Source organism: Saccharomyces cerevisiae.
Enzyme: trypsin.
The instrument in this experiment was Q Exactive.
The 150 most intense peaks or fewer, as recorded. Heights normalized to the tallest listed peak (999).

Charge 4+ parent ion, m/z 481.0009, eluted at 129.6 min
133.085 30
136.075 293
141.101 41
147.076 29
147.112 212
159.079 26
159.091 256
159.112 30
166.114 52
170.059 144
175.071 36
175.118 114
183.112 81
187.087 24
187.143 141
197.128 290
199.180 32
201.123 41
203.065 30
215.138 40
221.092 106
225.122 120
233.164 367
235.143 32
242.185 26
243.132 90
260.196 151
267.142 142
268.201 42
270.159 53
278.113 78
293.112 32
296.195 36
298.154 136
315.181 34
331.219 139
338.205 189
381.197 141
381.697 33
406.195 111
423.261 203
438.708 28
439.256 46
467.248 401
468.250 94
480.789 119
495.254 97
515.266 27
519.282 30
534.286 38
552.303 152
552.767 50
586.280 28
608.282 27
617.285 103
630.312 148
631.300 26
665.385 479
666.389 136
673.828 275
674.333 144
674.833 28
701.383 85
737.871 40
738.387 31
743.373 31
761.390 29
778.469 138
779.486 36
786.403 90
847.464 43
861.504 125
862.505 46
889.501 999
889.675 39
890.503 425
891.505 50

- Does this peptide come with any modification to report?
  No modification to report.

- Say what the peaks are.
  W immonium = 159.091, y2^2+ = 166.114, y1 = 175.118, a2 = 233.164, y4^2+ = 267.142, y2 = 331.219, y6^2+ = 381.197, y6^2+ isotope = 381.697, y7^2+ = 438.708, y8^2+ = 495.254, y4-H2O = 515.266, y9^2+ = 552.767, y10-H2O^2+ = 608.282, y10^2+ = 617.285, y11^2+ = 673.828, y11^2+ isotope = 674.333, y11^2+ 2nd isotope = 674.833, y12^2+ = 737.871, y6-H2O = 743.373, y6 = 761.390

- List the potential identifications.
  FIWKLEDIDIDSDRR (confidence 99%)

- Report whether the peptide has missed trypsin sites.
  Yes, 2; the enzyme did not cut after K4 and R14.

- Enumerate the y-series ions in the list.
  y1, y2, y4, y6, y7, y8, y9, y10, y11 and y12.

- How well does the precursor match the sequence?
  The m/z should be 481.0008 in theory, so the error is +0.2 ppm.